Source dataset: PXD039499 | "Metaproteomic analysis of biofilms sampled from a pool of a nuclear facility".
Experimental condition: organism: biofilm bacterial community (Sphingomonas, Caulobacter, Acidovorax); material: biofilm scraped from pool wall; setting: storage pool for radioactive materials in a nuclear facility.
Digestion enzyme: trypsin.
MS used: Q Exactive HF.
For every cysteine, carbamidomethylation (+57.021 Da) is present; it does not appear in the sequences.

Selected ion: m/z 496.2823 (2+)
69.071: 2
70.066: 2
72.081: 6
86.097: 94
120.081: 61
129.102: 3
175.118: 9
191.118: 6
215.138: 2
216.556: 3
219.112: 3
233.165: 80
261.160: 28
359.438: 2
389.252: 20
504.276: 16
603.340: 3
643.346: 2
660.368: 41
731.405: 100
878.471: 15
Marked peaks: 731.405 [y7], 86.097 [immonium L/I], 233.165 [a2], 120.081 [immonium F], 660.368 [y6], 261.160 [b2], 389.252 [y3], 504.276 [y4], 878.471 [y8], 175.118 [y1], 191.118 [int(FA-CO)], 72.081 [immonium V], 219.112 [int(FA)], 603.340 [y5], 643.346 [y6-NH3], 215.138 [int(LT)]
Sequence: IFAGVDLTR [99%]
Modifications: none; Formula: C45H74N12O13; Monoisotopic mass: 990.5498 Da; Intensity explained: 98%; Bond coverage: 7 of 8; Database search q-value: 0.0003; Measured neutral mass: 990.550 Da; Residues whose order the peaks leave open: L7-T8